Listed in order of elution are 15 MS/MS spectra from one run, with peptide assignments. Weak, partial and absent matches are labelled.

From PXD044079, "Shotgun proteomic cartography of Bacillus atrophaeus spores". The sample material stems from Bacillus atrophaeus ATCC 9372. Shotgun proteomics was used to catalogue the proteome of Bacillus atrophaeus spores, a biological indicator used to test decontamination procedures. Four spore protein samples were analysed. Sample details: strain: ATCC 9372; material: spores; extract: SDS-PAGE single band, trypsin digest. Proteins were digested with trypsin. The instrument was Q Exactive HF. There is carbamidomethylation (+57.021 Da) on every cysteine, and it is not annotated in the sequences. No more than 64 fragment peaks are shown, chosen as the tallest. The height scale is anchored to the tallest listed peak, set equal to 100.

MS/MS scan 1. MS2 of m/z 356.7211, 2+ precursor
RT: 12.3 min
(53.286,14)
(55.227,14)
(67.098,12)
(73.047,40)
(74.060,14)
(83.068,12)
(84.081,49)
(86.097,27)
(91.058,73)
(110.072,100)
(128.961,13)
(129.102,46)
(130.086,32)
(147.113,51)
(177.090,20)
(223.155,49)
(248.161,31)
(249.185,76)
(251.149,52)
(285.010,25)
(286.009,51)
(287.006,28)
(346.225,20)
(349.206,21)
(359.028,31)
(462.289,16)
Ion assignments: none made
Possible identities: no confident match

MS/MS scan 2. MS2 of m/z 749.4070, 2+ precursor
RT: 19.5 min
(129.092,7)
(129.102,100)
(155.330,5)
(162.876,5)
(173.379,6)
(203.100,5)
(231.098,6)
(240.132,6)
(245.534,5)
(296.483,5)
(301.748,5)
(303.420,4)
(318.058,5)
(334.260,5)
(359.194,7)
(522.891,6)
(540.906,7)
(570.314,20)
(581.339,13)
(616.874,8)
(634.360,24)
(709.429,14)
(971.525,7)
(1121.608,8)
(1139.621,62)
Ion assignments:
- 581.339: y5
- 709.429: y6 +K
- 971.525: y8 +FD
- 1139.621: y10 +PA
- 570.314: y10++
- 634.360: y11++ +K
- 231.098: b2 +TE
- 359.194: b3 +K
- 129.102: y1-H2O
- 1121.608: y10-H2O
- 203.100: a2
Possible identities:
  TEKPAFDKPHTVK 0.90
Mass error: +0.5 ppm
Protein match: Pyruvate carboxylase (BATR1942_05205, A0ABM5LVT0)
Organism: Bacillus atrophaeus

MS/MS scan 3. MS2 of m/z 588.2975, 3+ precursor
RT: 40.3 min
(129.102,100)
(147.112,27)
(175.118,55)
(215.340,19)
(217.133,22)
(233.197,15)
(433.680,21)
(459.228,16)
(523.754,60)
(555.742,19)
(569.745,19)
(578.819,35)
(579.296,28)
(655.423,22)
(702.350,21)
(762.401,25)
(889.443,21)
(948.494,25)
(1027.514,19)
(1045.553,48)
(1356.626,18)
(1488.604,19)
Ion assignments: none made
Possible identities: none found

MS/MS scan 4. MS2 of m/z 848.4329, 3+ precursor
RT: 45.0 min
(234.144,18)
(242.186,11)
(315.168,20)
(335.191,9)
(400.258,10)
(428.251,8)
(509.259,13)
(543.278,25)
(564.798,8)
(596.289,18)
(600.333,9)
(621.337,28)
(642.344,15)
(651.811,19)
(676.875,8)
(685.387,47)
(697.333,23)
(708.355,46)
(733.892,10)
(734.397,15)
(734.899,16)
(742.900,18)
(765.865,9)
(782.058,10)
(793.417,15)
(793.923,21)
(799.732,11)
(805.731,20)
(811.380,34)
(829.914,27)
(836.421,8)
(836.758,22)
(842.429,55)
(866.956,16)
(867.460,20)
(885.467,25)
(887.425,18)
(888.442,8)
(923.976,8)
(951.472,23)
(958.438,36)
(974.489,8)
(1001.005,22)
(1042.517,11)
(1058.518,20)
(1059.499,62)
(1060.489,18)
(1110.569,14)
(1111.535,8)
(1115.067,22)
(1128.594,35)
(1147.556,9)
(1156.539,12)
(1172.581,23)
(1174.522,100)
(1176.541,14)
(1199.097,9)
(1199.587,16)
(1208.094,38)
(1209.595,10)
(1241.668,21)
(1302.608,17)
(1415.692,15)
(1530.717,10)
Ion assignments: none made
Possible identities: unknown

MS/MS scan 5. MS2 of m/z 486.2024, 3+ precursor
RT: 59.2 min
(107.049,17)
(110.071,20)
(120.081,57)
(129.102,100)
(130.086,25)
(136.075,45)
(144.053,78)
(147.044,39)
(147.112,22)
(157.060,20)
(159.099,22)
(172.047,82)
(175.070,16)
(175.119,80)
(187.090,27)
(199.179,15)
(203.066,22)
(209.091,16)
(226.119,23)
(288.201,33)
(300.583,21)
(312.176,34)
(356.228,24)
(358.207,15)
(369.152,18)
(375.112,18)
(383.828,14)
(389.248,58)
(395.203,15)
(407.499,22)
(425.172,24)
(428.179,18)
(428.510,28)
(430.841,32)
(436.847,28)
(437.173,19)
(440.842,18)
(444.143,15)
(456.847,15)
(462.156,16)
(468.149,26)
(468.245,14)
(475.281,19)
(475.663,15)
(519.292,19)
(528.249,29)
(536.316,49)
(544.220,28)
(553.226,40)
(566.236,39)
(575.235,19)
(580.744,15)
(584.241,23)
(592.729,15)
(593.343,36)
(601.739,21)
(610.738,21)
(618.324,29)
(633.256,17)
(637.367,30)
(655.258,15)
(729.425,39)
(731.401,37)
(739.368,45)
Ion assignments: none made
Possible identities: not identified

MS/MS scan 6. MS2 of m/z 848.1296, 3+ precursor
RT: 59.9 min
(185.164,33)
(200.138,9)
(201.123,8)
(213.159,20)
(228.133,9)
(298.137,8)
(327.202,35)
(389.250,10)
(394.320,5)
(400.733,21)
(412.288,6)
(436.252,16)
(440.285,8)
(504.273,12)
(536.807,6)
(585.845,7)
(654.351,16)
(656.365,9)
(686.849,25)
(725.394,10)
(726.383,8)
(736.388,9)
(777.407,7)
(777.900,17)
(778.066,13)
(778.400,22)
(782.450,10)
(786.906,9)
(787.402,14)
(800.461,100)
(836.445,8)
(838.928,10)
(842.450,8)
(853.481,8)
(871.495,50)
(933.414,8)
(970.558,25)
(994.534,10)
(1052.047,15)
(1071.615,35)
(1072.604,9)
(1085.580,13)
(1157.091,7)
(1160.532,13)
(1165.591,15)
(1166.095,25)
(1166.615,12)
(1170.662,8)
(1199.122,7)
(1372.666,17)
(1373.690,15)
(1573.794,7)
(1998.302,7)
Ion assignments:
- 1052.047: y20++
- 228.133: b2 +NI
- 327.202: b3 +V
- 440.285: b4 +L
- 853.481: b8
- 836.445: b8-NH3
- 200.138: a2
- 412.288: a4
- 842.450: precursor-NH3+++
Possible identities:
  NIVLTQSPASLAVSLGQRATISCR 0.60

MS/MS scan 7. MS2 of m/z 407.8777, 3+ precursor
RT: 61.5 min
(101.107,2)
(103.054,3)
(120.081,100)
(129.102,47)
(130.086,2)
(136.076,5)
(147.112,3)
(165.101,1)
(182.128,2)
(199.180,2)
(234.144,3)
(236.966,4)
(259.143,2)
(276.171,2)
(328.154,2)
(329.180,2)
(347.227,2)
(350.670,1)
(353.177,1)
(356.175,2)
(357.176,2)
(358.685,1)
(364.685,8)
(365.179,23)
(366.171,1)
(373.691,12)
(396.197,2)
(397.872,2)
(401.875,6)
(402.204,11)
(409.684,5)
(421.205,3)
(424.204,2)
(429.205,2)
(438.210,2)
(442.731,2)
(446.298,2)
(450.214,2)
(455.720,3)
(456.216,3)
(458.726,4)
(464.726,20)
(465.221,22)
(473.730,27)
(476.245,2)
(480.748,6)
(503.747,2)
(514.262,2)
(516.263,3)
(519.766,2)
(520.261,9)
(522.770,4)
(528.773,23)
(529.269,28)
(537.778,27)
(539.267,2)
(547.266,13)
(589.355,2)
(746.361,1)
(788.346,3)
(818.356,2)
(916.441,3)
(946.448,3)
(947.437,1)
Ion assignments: none made
Possible identities: not identified

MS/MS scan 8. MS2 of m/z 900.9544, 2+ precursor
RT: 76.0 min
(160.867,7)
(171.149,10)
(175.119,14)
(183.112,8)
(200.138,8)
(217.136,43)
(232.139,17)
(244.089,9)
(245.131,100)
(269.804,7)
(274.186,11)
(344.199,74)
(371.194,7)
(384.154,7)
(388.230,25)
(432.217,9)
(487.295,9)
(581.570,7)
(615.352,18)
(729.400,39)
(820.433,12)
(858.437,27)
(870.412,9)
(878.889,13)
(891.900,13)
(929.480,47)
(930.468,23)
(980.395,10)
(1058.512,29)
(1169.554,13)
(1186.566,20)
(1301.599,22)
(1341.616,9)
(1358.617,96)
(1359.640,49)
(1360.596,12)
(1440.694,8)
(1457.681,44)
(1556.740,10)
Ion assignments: none made
Possible identities: no reliable match

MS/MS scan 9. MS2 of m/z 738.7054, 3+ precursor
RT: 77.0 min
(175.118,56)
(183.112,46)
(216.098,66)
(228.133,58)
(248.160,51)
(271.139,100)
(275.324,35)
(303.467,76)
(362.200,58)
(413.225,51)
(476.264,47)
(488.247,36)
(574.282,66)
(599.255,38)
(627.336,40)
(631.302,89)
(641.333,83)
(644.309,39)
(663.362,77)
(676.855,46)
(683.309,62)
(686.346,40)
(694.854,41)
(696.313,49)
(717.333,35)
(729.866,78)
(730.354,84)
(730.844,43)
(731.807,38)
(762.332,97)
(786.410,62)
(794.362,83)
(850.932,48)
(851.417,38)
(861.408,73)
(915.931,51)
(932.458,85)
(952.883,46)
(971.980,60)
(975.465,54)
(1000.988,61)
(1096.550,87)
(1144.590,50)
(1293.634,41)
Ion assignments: none made
Possible identities: unknown

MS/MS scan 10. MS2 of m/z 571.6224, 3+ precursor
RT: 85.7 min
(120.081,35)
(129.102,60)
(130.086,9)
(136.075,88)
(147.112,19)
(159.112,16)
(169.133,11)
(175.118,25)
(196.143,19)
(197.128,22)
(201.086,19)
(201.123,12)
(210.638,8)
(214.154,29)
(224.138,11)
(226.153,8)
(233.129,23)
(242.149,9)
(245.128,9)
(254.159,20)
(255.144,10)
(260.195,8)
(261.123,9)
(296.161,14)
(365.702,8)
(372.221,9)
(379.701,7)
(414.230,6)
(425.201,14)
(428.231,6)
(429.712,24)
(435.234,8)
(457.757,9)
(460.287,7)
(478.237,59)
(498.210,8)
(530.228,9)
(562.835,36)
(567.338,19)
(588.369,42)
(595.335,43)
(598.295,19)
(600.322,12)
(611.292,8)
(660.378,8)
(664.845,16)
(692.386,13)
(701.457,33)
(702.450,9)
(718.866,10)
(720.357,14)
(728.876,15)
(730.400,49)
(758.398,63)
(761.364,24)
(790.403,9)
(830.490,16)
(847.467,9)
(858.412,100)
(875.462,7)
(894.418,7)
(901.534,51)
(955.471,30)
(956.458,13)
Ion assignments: none made
Possible identities: no reliable match

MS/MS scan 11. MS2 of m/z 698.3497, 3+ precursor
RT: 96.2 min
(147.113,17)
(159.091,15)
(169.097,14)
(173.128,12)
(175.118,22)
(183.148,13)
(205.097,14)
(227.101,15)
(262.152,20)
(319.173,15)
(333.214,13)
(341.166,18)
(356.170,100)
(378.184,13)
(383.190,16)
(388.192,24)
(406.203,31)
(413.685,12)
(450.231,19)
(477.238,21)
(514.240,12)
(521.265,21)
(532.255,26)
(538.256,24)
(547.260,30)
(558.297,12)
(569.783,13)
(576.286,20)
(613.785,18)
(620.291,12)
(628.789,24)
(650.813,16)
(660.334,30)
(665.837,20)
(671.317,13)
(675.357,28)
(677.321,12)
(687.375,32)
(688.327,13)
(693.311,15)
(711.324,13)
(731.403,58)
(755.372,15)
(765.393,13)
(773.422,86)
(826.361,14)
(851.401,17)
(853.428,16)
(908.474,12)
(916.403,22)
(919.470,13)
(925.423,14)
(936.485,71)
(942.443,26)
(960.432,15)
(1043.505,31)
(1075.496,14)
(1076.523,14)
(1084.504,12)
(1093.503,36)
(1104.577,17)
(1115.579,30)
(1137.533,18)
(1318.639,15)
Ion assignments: none made
Possible identities: not identified

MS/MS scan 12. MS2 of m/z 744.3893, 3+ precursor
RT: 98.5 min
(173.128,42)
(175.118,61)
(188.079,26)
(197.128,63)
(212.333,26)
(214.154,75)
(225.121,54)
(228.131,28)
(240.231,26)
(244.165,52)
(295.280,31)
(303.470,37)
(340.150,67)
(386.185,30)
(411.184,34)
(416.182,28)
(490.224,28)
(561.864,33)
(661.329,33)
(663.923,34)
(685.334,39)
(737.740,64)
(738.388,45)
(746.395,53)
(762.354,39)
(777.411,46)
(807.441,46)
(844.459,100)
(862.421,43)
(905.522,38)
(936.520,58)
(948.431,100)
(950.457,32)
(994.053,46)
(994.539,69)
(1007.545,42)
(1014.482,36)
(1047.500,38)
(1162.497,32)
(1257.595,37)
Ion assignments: none made
Possible identities: no peptide assigned

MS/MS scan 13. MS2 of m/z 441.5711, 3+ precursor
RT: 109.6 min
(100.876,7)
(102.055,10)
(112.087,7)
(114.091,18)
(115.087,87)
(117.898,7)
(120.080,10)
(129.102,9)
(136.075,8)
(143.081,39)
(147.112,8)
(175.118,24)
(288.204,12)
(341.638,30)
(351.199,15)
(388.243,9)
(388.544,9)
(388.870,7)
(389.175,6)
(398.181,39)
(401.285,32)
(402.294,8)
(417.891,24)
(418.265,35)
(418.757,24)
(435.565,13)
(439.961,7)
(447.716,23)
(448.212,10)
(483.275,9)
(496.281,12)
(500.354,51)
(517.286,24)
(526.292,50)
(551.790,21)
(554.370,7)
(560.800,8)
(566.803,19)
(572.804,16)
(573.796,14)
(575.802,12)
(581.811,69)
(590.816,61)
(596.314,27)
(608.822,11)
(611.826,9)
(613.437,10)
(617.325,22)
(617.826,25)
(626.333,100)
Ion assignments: none made
Possible identities: no peptide assigned

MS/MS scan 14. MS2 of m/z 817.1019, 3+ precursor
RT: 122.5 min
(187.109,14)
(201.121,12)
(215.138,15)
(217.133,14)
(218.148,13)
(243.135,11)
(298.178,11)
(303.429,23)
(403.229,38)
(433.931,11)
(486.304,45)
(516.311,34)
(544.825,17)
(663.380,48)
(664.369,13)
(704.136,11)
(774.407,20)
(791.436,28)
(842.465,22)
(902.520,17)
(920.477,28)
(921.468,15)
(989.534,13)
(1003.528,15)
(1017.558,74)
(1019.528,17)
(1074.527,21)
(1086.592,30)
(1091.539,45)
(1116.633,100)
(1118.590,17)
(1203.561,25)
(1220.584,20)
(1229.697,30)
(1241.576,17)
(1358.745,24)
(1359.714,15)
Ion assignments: none made
Possible identities: no reliable match

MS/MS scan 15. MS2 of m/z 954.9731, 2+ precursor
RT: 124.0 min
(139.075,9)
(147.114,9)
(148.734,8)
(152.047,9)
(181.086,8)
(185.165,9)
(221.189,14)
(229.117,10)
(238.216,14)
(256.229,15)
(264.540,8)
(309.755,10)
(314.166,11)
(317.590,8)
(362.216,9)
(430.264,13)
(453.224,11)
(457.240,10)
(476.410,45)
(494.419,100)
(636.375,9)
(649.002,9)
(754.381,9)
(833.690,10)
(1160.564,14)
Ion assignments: none made
Possible identities: no peptide assigned